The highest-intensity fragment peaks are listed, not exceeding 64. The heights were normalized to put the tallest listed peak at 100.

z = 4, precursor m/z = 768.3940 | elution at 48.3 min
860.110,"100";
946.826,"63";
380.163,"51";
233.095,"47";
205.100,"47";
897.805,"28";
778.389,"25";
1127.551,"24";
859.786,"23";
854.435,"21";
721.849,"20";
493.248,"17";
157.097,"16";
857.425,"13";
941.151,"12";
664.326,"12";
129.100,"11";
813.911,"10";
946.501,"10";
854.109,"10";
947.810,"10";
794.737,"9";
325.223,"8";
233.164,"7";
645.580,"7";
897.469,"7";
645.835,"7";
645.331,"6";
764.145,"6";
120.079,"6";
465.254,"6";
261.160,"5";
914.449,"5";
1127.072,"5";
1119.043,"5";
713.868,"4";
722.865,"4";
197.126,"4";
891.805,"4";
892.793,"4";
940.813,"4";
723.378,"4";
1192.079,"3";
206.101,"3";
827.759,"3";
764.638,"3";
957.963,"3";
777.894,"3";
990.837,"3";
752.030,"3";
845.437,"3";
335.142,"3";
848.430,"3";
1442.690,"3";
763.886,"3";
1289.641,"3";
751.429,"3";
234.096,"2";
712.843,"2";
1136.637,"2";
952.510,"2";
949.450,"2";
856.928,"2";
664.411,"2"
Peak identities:
y12 1442.690
y12^2+ 721.849
y13^2+ +L 778.389
y14^2+ +A 813.911
y15^2+ +S 857.425
y16^2+ +N 914.449
y17^2+ +S 957.963
y20^2+ +PLE 1127.551
y20^3+ 752.030
y21^3+ +K 794.737
y22^3+ +V 827.759
y23^3+ +P 860.110
y24^3+ +L 897.805
y25^3+ +F 946.826
b2 +TM 233.095
b3 +F 380.163
b4 +L 493.248
y12-H2O^2+ 712.843
y17-NH3^2+ 949.450
y20-NH3^2+ 1119.043
b13-H2O^2+ 713.868
a2 205.100
a4 465.254
parent-H2O^4+ 763.886
internal-FL-CO 233.164
internal-FL 261.160
internal-PVK 325.223
immonium F 120.079
a2 iso1 206.101
Peptide matches:
1. TMFLPVKPLESNSALN[Deamidated]SQNEHTEVQKK (prob. 0.55)
2. TMFLPVKPLESNSALNSQN[Deamidated]EHTEVQKK (prob. 0.10)
3. TMFLPVKPLESNSALNSQ[Deamidated]NEHTEVQKK (prob. 0.10)
4. TMFLPVKPLESNSALNSQNEHTEVQ[Deamidated]KK (prob. 0.10)
Localization is not certain.

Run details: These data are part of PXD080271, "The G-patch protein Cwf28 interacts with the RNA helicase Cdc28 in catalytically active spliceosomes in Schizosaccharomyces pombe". The sample material stems from Schizosaccharomyces pombe. Sample details: strain: h- cwf28-TAP::KanMX4; genotype: Cwf28 C-terminally TAP-tagged; material: tandem affinity purification eluate from cells; treatment: bait: Cwf28-TAP; medium: YE + 5S, 32 °C; extract: tandem affinity purification, tryptic digest. The protease used was trypsin. How were the spectra acquired? On LTQ Orbitrap Elite, using HCD.